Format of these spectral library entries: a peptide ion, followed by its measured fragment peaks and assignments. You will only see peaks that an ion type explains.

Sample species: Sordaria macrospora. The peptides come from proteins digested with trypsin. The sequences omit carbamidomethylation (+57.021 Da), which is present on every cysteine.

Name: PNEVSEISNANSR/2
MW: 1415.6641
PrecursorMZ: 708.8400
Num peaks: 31
102.055 2 imm(E)
175.119 2 y1
184.109 6 a2
195.076 2 b2-NH3
212.102 35 b2
244.093 7 internal-NE
262.149 1 y2
313.150 3 a3
324.119 2 b3-NH3
325.150 1 internal-NEV-H2O
341.145 54 b3
343.161 2 internal-NEV
412.219 8 a4
423.187 5 b4-NH3
440.213 17 b4
447.232 3 y4
527.255 3 b5
561.271 7 y5
638.275 2 b6-H2O
648.303 42 y6
656.294 4 b6
751.364 2 b7-H2O
761.387 27 y7
890.434 22 y8
959.465 4 y9-H2O
960.438 2 y9-NH3
977.462 100 y9
1076.530 32 y10
1187.553 2 y11-H2O
1205.580 26 y11
1319.611 14 y12
Estimated probability: 0.99

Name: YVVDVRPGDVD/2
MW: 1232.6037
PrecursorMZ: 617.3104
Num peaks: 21
134.044 3 y1
136.076 65 imm(Y)
215.102 1 y2-H2O
235.143 100 a2
263.139 37 b2
270.108 1 internal-PGD
369.177 1 internal-PGDV
371.204 1 internal-DVR
470.269 2 internal-VDVR
477.232 2 b4
502.214 7 y5
640.307 5 y6-H2O
658.317 7 y6
732.410 6 b6
739.374 17 y7-H2O
757.383 68 y7
855.381 1 y8-NH3
872.408 33 y8
971.472 69 y9
1001.497 3 b9
1070.546 6 y10
Estimated probability: 0.99

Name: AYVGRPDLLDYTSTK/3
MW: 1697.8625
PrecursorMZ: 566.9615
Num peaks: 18
129.102 23 y1-H2O
130.086 7 y1-NH3
136.076 100 imm(Y)
147.113 13 y1
207.113 67 a2
235.107 20 b2
248.161 8 y2
335.191 7 y3
436.240 7 y4
599.304 16 y5
683.353 27 y12^2
714.328 13 y6
759.371 9 b7
814.416 8 y14^2
872.455 6 b8
940.486 3 y8
1152.561 9 y10
1464.768 91 y13
Estimated probability: 0.99